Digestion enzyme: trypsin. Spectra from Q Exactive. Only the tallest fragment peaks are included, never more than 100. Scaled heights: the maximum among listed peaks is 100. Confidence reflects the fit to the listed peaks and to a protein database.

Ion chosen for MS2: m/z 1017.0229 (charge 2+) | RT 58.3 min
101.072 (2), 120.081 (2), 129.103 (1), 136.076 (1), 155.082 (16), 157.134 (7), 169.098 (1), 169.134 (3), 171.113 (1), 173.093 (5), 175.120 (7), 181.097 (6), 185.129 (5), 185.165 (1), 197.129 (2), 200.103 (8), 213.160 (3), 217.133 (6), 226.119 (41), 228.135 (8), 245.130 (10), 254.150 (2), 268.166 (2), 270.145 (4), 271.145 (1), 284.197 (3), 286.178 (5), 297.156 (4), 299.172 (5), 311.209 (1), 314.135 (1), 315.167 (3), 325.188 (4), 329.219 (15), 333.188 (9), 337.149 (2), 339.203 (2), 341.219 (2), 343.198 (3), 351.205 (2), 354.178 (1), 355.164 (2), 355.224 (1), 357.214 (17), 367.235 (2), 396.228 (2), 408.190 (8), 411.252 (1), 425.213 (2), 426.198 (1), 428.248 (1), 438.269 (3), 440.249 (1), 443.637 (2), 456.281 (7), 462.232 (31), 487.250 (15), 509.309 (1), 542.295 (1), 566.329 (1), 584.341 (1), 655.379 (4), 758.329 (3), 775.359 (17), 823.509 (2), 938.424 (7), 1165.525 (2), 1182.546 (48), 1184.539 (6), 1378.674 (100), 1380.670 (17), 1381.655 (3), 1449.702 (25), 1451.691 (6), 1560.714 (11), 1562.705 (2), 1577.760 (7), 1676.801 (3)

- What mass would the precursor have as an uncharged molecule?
  2032.031 Da, where the mass equals 2 times (m/z − 1.00728).

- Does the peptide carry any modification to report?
  Nope.

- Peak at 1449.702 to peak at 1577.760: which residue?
  For a gap of 128.058, the match is glutamine (Q), with residue mass 128.059.

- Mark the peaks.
  imm(Q) at 101.07, imm(F) at 120.08, imm(Y) at 136.08, b2-H2O+ at 155.08, internal AI-CO at 157.13, internal AP at 169.10, internal PV-CO at 169.13, b2+ at 173.09, y1+ at 175.12, internal AI at 185.13, internal IV-CO at 185.17, internal PV at 197.13, internal QA at 200.10, internal IV at 213.16, internal PF-CO at 217.13, b3-H2O+ at 226.12, internal VQ at 228.14, internal PF at 245.13, internal APV at 268.17, internal AIV at 284.20, internal TAI at 286.18, internal QAP at 297.16, internal VQA at 299.17, internal PTD at 314.14, a4+ at 329.22, y3+ at 333.19, b4-H2O+ at 339.20, internal IVQ at 341.22, b4+ at 357.21, internal VQAP at 396.23, internal PFY at 408.19, b5-H2O+ at 438.27, b5+ at 456.28, y4+ at 462.23, b6-H2O+ at 566.33, b6+ at 584.34, b7+ at 655.38, y7-NH3+ at 758.33, y7+ at 775.36, y8+ at 938.42, y10-NH3+ at 1165.53, y10+ at 1182.55, y12+ at 1378.67, y13+ at 1449.70, y14+ at 1577.76

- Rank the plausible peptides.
  - ATAIVQAPVPFYPTDEGTR: 99%

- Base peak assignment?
  The ion y12+ gives the peak at m/z 1378.674; it corresponds to the last 12 residues (PVPFYPTDEGTR), charge 1+.